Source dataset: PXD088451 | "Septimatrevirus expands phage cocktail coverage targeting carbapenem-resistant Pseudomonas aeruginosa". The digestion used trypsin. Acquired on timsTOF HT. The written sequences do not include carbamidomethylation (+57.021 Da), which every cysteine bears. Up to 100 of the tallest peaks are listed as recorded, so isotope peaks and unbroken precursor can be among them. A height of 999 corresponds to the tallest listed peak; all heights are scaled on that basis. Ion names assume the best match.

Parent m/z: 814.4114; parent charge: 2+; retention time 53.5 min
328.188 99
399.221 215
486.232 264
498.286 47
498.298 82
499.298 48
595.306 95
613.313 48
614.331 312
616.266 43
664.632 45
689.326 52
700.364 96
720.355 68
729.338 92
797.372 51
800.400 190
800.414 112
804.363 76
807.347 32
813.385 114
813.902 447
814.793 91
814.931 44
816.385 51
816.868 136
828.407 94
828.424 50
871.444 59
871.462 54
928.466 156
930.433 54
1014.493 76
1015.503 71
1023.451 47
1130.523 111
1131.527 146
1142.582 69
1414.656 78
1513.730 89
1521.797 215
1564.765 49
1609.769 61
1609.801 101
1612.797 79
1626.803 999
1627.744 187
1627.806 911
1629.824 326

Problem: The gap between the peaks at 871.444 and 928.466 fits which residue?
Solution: They sit 57.022 apart, and that matches glycine (G) (residue mass 57.021).

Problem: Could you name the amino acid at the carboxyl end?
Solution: The residue is glutamine (Q).

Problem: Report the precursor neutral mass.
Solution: 1626.808 Da; that is (m/z − 1.00728) times 2.

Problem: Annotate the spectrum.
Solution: y4+ at 486.232, y5+ at 614.331, y6+ at 800.400, y7+ at 871.444, y8+ at 928.466, y10+ at 1130.523, b3+ at 328.188, b4+ at 399.221, b5+ at 498.298, b6+ at 613.313, b7+ at 700.364, b9+ at 828.407, b10+ at 1014.493, b11+ at 1142.582, b6-H2O+ at 595.306, a9+ at 800.414, p+ at 1627.806, b5+ M+1 at 499.298, b10+ M+1 at 1015.503, y10+ M+1 at 1131.527

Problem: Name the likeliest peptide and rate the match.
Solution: LVN(+0.98)AVDSGAWKPQNQ
Confidence: fairly confident

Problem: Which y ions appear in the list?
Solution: y4, y5, y6, y7, y8 and y10.

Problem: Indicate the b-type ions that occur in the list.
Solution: b3, b4, b5, b6, b7, b9, b10 and b11.